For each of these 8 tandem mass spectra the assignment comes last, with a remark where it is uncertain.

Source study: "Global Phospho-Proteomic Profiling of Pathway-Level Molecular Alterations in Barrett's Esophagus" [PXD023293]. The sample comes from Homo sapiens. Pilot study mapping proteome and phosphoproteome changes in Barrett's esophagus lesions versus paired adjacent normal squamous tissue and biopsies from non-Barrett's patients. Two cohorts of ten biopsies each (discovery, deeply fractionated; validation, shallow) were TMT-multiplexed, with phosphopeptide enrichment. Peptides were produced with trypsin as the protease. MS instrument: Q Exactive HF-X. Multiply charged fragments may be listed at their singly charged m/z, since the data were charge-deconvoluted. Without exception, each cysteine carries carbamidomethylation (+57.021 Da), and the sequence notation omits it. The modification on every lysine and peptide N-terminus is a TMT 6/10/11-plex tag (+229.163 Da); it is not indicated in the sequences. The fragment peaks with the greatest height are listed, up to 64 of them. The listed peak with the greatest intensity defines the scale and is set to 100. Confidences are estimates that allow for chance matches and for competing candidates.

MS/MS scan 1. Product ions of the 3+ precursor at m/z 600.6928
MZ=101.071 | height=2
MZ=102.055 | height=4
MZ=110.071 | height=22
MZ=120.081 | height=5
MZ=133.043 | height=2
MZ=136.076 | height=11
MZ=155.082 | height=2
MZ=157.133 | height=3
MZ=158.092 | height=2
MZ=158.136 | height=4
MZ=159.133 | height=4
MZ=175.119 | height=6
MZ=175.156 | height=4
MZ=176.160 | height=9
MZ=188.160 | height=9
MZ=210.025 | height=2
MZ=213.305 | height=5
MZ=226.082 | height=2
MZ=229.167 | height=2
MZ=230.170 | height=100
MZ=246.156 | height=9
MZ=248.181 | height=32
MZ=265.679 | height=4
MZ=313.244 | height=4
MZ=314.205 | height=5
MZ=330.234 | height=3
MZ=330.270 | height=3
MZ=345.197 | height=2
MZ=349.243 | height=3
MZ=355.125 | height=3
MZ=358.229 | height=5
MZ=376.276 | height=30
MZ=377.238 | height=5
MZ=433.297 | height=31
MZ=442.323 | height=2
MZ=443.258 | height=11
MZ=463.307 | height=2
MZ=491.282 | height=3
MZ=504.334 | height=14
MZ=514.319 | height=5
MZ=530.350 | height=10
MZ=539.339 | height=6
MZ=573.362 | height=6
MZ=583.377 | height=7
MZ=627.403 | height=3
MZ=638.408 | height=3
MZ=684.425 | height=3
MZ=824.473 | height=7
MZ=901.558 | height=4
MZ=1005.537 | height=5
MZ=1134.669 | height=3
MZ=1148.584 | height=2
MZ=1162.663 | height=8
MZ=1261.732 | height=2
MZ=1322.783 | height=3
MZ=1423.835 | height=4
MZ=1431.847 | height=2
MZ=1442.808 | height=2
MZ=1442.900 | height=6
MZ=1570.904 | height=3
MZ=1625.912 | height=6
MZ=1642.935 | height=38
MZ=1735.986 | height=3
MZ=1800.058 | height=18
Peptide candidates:
- FNQKGEVYK (confident)
Elemental formula: C75[13C]12H137N16[15N]3O21
Calculated mass: 1799.0550 Da
From protein: Lipoamide acyltransferase component of branched-chain alpha-keto acid dehydrogenase complex, mitochondrial (DBT, P11182)
Position in protein: 432-440
Interpreted peaks: whole tag at 230.170, y1 at 376.276, p at 1800.058, imm Y at 136.076, b6 at 1162.663, y5 at 824.473, y2 at 539.339, b1 at 377.238, imm F at 120.081, imm E at 102.055, y8 at 1423.835, a1 at 349.243, a6 at 1134.669, y3 at 638.408, b2 at 491.282, b7 at 1261.732, imm Q at 101.071

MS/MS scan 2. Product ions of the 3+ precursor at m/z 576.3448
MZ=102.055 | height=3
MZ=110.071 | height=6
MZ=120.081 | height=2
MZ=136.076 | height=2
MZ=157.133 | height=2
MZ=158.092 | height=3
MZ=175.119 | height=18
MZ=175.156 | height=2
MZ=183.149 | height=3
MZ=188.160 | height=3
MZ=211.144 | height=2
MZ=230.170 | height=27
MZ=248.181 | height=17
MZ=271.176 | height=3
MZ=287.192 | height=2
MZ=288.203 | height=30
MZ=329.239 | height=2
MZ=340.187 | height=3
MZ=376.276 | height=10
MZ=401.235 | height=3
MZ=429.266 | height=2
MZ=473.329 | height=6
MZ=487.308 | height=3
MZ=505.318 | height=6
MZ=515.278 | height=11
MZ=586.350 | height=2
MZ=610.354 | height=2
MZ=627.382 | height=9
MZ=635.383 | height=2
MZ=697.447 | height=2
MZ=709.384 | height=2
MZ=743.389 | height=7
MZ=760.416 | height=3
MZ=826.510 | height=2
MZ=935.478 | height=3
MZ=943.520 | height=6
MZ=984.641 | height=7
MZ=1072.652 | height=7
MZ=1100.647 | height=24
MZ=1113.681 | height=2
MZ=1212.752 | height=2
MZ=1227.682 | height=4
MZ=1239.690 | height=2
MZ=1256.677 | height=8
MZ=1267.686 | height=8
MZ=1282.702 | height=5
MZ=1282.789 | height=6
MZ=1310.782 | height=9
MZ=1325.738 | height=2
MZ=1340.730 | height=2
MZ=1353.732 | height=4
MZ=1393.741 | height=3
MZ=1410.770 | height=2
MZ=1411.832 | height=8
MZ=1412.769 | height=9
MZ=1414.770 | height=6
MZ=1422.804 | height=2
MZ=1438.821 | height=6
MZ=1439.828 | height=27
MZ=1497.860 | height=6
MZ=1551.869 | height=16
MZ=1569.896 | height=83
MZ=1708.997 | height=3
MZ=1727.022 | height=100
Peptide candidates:
- GNNVEKPLELR (confident)
Elemental formula: C70[13C]8H133N19[15N]2O22
Calculated mass: 1726.0143 Da
From protein: Desmoglein-2 (DSG2, Q14126)
Position in protein: 136-146
Interpreted peaks: p at 1727.022, y2 at 288.203, whole tag at 230.170, b9 at 1439.828, b6 at 1100.647, y1 at 175.119, b3 at 515.278, b8 at 1310.782, y5 at 627.382, a9 at 1411.832, a6 at 1072.652, b5 at 743.389, y6 at 984.641, a8 at 1282.789, int PLE at 340.187, y1-NH3 at 158.092, b2 at 401.235, y2-NH3 at 271.176, imm E at 102.055, y5-NH3 at 610.354, y7 at 1113.681, int EKPL at 697.447, y8 at 1212.752, b9-NH3 at 1422.804, b1 at 287.192

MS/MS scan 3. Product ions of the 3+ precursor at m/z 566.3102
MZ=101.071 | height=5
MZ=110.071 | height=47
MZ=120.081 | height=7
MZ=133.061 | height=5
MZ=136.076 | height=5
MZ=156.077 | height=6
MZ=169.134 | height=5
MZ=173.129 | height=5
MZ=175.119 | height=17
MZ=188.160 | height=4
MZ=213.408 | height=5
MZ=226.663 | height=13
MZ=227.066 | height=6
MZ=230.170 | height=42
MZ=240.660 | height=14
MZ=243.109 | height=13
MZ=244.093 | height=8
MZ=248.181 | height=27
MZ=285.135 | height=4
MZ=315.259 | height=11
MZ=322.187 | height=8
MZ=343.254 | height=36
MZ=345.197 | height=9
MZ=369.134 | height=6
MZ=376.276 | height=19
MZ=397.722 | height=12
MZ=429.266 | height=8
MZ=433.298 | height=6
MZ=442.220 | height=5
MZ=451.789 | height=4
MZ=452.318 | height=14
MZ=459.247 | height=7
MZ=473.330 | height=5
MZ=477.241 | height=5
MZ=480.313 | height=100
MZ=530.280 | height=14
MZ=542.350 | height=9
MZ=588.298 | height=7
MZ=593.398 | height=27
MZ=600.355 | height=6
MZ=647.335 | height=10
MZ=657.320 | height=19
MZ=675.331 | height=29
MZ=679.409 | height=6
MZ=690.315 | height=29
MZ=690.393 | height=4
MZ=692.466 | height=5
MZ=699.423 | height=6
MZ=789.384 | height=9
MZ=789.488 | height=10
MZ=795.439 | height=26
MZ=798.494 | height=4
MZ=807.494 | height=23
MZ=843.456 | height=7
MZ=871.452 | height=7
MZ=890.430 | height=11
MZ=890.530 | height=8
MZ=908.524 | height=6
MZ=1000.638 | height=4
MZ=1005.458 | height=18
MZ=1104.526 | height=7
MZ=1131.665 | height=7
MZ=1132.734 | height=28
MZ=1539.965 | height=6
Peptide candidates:
- LHIVDTVCAHFR (confident)
Elemental formula: C73[13C]4H122N21[15N]O19S
Calculated mass: 1695.9082 Da
From protein: Chloride intracellular channel protein 3 (CLIC3, O95833)
Position in protein: 180-191
Interpreted peaks: b2 at 480.313, imm H at 110.071, whole tag at 230.170, b1 at 343.254, y5 at 690.315, b3 at 593.398, b5 at 807.494, y8 at 1005.458, y1 at 175.119, b2^2 at 240.660, y4 at 530.280, a2 at 452.318, y7 at 890.430, a1 at 315.259, b5-H2O at 789.488, y6 at 789.384, b6-H2O at 890.530, y2 at 322.187, imm F at 120.081, y3 at 459.247, y9 at 1104.526, int CAH at 369.134, b4 at 692.466, y3-NH3 at 442.220, int HF at 285.135

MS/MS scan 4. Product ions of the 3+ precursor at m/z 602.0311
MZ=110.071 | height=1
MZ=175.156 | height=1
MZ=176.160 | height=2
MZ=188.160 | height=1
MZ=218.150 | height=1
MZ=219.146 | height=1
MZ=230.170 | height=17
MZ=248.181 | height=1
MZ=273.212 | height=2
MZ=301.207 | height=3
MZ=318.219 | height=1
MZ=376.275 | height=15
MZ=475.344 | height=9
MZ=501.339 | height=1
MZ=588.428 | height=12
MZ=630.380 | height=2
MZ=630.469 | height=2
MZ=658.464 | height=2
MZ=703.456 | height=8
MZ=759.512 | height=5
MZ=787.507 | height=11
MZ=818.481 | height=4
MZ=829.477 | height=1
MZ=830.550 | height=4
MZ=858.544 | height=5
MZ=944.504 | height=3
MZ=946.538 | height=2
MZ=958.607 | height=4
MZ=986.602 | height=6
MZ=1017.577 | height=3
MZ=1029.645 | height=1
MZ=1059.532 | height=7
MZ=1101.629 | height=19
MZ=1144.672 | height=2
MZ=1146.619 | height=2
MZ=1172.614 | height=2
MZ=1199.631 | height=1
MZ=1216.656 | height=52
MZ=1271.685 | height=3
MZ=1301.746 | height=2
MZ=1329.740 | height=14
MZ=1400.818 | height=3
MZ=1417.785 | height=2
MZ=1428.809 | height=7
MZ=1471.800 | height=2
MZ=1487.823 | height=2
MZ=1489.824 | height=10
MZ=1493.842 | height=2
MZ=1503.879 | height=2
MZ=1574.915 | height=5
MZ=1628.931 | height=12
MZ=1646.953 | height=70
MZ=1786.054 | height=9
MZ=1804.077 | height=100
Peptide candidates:
- AKEAQDDLVK (confident)
Elemental formula: C71[13C]12H141N16[15N]3O24
Calculated mass: 1803.0710 Da
From protein: Ezrin (EZR, P15311)
Position in protein: 449-458
Interpreted peaks: p at 1804.077, b7 at 1216.656, b6 at 1101.629, whole tag at 230.170, y1 at 376.275, b8 at 1329.740, y3 at 588.428, b3 at 787.507, y2 at 475.344, y4 at 703.456, b9 at 1428.809, b5 at 986.602, b4 at 858.544, a3 at 759.512, y5 at 818.481, a5 at 958.607, a4 at 830.550, y7 at 1017.577, a9 at 1400.818, b1 at 301.207, a8 at 1301.746, y8 at 1146.619, y9 at 1503.879, b2 at 658.464, y6 at 946.538, a1 at 273.212, a2 at 630.469, b7-NH3 at 1199.631

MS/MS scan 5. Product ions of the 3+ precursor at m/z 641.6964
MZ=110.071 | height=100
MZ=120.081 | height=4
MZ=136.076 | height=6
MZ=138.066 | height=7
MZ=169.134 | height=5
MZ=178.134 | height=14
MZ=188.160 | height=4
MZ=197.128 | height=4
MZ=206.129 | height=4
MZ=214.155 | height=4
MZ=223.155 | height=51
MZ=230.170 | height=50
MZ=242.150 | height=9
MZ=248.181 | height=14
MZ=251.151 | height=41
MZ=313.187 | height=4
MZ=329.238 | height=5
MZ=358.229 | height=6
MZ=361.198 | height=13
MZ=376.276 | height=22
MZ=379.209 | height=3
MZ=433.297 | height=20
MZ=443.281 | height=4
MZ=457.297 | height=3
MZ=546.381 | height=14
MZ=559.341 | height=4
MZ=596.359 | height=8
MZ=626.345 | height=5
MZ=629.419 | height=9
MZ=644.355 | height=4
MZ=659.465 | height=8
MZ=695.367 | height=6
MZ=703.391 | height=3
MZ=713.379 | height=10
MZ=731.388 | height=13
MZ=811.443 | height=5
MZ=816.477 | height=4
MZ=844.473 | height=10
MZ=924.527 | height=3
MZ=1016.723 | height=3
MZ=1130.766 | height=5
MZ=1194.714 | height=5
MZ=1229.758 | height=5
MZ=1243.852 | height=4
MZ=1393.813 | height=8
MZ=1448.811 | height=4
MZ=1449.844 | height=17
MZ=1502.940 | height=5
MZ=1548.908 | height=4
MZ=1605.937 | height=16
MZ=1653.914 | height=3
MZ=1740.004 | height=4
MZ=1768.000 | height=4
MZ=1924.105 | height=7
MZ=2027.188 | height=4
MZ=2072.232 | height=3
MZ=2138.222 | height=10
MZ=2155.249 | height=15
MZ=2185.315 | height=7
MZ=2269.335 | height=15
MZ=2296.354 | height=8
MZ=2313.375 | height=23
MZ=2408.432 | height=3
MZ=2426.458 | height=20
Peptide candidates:
- VQWTAASGPVTGYK (fairly confident)
Elemental formula: C83[13C]8H141N19[15N]2O24
Calculated mass: 1922.0667 Da
From protein: Collagen alpha-1(VII) chain (COL7A1, Q02388)
Position in protein: 250-263
Interpreted peaks: whole tag at 230.170, y1 at 376.276, y3 at 596.359, imm Y at 136.076, b1 at 329.238, b3-NH3 at 626.345, b2 at 457.297

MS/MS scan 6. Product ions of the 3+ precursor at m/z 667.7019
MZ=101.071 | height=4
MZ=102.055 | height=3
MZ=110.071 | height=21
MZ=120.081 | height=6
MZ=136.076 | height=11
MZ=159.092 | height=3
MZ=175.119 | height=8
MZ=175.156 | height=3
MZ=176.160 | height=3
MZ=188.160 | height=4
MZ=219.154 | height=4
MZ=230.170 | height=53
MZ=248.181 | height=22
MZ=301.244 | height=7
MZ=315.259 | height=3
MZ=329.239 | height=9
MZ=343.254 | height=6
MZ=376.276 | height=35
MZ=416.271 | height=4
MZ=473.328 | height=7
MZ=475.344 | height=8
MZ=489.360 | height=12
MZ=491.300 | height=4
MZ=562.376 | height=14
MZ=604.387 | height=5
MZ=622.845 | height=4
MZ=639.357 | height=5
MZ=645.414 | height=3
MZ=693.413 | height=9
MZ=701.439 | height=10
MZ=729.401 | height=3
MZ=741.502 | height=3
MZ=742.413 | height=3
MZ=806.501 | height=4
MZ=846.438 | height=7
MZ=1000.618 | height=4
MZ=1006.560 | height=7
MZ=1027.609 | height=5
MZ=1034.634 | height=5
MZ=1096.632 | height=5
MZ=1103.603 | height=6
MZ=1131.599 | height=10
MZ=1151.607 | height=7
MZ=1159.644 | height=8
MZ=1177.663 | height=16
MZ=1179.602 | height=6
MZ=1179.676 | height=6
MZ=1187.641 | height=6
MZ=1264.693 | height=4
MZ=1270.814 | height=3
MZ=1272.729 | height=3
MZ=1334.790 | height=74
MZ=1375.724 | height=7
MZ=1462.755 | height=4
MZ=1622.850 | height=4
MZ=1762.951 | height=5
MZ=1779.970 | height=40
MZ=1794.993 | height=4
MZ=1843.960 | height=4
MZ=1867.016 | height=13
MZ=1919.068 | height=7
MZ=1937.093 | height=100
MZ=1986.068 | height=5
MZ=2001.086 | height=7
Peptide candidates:
- M[Oxidation]LREYQELMSVK (leaning)
- MLREYQELM[Oxidation]SVK (doubtful)
From protein: Keratin, type II cytoskeletal 4 (KRT4, P19013)
Position in protein: 418-429
Interpreted peaks (first sequence): whole tag at 230.170, y1 at 376.276, y3 at 562.376, imm Y at 136.076, b7-CH4SO at 1131.599, y4 at 693.413, y2 at 475.344, b9-CH4SO at 1375.724, p at 2001.086, imm Q at 101.071, b10-CH4SO at 1462.755, y5 at 806.501, imm E at 102.055

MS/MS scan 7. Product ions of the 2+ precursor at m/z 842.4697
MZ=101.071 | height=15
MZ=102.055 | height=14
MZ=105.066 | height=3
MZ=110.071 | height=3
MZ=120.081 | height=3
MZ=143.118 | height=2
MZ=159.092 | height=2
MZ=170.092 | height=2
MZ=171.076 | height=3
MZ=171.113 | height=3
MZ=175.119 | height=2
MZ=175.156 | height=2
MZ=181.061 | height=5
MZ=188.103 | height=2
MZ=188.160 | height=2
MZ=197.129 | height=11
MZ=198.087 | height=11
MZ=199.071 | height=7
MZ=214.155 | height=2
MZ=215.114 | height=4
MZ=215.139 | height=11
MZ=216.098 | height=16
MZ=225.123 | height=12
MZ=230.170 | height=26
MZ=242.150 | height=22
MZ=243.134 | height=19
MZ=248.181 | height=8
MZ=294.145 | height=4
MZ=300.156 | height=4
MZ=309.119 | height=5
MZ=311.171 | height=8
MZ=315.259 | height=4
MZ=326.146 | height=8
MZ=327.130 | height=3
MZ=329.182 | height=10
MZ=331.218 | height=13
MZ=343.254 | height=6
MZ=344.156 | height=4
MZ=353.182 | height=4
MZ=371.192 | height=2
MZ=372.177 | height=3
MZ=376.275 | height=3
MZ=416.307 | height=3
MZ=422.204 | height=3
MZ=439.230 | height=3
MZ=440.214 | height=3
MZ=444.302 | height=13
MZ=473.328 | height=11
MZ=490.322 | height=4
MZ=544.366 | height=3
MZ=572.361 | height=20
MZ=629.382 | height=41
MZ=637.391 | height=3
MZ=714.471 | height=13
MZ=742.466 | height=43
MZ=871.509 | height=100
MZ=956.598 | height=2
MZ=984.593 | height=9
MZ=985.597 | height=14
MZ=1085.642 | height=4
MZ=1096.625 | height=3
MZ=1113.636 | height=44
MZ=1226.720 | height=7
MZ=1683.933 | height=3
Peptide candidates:
- LFFWMQEPK (fairly confident)
Elemental formula: C77[13C]8H124N14[15N]2O17S
Calculated mass: 1682.9260 Da
From protein: Proteasomal ubiquitin receptor ADRM1 (ADRM1, Q16186)
Position in protein: 105-113
Interpreted peaks: whole tag at 230.170, imm Q at 101.071, imm E at 102.055, y2 at 473.328, b1 at 343.254, b2 at 490.322, a1 at 315.259, b3 at 637.391, imm F at 120.081, y1 at 376.275, p at 1683.933, imm W at 159.092

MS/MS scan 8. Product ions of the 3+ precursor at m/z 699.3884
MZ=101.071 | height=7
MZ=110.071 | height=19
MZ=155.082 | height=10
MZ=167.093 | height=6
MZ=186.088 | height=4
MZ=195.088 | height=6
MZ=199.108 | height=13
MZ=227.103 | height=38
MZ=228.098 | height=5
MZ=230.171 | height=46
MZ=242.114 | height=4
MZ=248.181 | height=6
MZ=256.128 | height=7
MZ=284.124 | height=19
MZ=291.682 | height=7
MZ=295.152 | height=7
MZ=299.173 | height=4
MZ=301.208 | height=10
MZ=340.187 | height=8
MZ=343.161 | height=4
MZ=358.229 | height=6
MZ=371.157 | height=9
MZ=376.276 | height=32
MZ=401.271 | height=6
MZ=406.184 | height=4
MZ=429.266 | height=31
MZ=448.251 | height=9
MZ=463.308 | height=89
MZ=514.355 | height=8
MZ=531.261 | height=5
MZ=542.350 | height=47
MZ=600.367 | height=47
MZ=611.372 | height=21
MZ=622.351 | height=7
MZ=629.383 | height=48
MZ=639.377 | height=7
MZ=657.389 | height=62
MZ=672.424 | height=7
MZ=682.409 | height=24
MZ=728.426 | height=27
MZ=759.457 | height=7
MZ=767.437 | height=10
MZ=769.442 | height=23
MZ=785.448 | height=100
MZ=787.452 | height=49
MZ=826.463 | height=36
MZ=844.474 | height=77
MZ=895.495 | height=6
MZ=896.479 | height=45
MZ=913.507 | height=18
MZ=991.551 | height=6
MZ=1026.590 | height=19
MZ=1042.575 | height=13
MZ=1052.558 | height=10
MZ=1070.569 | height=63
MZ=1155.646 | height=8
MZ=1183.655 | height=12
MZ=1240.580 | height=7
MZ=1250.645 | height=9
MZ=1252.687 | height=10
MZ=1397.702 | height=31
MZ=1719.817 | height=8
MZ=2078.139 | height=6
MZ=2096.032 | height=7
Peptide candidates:
- AGAISASGPELQGAGHSK (confident)
Elemental formula: C84[13C]8H152N24[15N]2O29
Calculated mass: 2095.1428 Da
From protein: Neuroblast differentiation-associated protein AHNAK (AHNAK, Q09666)
Position in protein: 226-243
Interpreted peaks: y6 at 785.448, y2 at 463.308, b8 at 844.474, b10 at 1070.569, y4 at 657.389, b7 at 787.452, b5 at 629.383, y3 at 600.367, b4 at 542.350, whole tag at 230.171, y7-NH3 at 896.479, int PE at 227.103, b8-H2O at 826.463, y1 at 376.276, b3 at 429.266, y5 at 728.426, b6-H2O at 682.409, b7-H2O at 769.442, b5-H2O at 611.372, y8 at 1026.590, imm H at 110.071, int GPE at 284.124, y7 at 913.507, int PE-CO at 199.108, a10 at 1042.575, b11 at 1183.655, b1 at 301.208, y10 at 1252.687, int GP at 155.082, b10-H2O at 1052.558, y6-H2O at 767.437, int SGPE at 371.157, y7-H2O^2 at 448.251, int PEL at 340.187, a4 at 514.355, y4-H2O at 639.377, imm Q at 101.071, a7 at 759.457, y3-H2O^2 at 291.682, a3 at 401.271, int GH-CO at 167.093, b2 at 358.229, int GH at 195.088, y7-H2O at 895.495, int QG at 186.088, int SGP at 242.114, int LQG at 299.173